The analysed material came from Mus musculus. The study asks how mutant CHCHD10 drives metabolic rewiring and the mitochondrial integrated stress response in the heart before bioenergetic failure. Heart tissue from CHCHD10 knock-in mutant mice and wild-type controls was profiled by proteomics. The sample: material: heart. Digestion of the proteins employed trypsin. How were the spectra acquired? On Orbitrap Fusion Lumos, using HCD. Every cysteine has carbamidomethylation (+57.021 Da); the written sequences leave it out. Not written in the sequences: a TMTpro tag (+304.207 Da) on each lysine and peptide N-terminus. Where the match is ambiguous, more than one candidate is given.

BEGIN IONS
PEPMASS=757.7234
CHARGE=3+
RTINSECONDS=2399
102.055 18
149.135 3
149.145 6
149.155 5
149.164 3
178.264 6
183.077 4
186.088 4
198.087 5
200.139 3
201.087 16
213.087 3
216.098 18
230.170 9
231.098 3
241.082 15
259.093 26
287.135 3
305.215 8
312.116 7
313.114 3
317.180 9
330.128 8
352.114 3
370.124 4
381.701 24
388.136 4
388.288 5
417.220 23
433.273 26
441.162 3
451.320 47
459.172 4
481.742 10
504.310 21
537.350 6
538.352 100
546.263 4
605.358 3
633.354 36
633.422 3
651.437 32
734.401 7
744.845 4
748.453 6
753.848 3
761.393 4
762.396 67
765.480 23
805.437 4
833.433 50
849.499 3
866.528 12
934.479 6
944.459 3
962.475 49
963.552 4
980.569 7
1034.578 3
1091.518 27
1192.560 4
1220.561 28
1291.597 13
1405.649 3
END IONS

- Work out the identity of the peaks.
  y1 (451.320), y2 (538.352), y3 (651.437), y4 (765.480), y5 (866.528), y6 (980.569), b1 (433.273), b2 (504.310), b3 (633.354), b4 (762.396), b5 (833.433), b6 (962.475), b7 (1091.518), b8 (1220.561), b9 (1291.597), b10 (1405.649), y3-H2O (633.422), y4-NH3 (748.453), y5-NH3 (849.499), y6-NH3 (963.552), y7-NH3 (1034.578), b6-H2O (944.459), a3 (605.358), a4 (734.401), a5 (805.437), a6 (934.479), a8 (1192.560), internal AE-H2O (183.077), internal AN (186.088), internal NT-H2O (198.087), internal AE (201.087), internal NT (216.098), internal EE-CO (231.098), internal EE-H2O (241.082), internal EE (259.093), internal ANT (287.135), internal AEE-H2O (312.116), internal AEE (330.128), internal EEQ(+0.98)-H2O (370.124), internal EEQ(+0.98) (388.136), internal EEAE (459.172), imm(E) (102.055), intact tag (305.215)

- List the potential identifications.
  QAEEAEEQ(+0.98)ANTNLSK
Assignment confidence: 0.99
Competing matches: none

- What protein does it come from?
  Myosin-6 (Myh6, Q02566), residues 1883 to 1897; number of other genes with the same peptide: 1.

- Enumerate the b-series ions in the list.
  b1, b2, b3, b4, b5, b6, b7, b8, b9 and b10.

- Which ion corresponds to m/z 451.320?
  m/z 451.320: y1, the last residue (K), charge 1+.

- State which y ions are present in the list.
  y1, y2, y3, y4, y5 and y6.